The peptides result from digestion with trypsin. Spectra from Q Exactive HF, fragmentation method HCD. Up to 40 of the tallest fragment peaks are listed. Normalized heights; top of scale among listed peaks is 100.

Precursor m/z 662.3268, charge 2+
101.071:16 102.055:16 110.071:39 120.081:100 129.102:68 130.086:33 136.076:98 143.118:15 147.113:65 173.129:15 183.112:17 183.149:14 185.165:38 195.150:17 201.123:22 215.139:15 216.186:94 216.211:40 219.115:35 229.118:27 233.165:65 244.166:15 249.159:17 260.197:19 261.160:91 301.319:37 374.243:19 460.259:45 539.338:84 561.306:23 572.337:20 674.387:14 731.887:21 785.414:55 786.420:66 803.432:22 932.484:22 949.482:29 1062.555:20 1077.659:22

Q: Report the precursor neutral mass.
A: M = (m/z − 1.00728) × 2 = 1322.639 Da.

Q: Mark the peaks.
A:
y1 +K	147.113
y2 +L	260.197
y4 +PC	460.259
y5 +T	561.306
y6 +I	674.387
y7 +E	803.432
y8 +E	932.484
b2 +LD	229.118
y1-H2O	129.102
y1-NH3	130.086
a2	201.123
immonium E	102.055
immonium Y	136.076

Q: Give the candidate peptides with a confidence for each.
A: LDYEEITPCLK (99%)

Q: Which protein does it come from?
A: TBC1 domain family member 1 (Tbc1d1, Q60949), residues 845 to 855.